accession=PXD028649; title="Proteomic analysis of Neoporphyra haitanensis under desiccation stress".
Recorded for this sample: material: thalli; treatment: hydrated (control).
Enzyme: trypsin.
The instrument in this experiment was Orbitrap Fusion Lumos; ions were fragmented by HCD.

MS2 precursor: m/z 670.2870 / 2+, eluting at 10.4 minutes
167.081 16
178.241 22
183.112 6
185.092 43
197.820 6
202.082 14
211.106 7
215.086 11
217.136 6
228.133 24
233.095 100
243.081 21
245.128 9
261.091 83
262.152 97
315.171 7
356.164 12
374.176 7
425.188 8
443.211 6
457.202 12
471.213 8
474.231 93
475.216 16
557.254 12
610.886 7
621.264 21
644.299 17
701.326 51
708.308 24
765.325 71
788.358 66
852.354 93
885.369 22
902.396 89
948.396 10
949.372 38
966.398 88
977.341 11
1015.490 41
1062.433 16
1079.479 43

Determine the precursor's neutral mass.
Taking the proton mass 1.00728 off the m/z and then multiplying by 2 gives 1338.559 Da.

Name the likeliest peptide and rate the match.
EMLNSGSM[+15.9949]PDSR, 99%

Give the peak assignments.
202.082 internal NS; 228.133 internal LN; 233.095 a2; 243.081 b2-H2O; 245.128 y2-NH3; 261.091 b2; 262.152 y2; 356.164 b3-H2O; 374.176 b3; 457.202 y4-NH3; 474.231 y4; 621.264 y5; 644.299 y6-CH4SO; 701.326 y7-CH4SO; 708.308 y6; 765.325 y7; 788.358 y8-CH4SO; 852.354 y8; 902.396 y9-CH4SO; 948.396 y9-H2O; 949.372 y9-NH3; 966.398 y9; 1015.490 y10-CH4SO; 1079.479 y10

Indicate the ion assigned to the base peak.
The ion a2 gives the peak at m/z 233.095; it corresponds to the first 2 residues (EM), charge 1+, minus CO.

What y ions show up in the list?
y2, y4, y5, y6, y7, y8, y9 and y10.

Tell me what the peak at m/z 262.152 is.
The signal at m/z 262.152 is annotated y2: the last 2 residues (SR), charge 1+.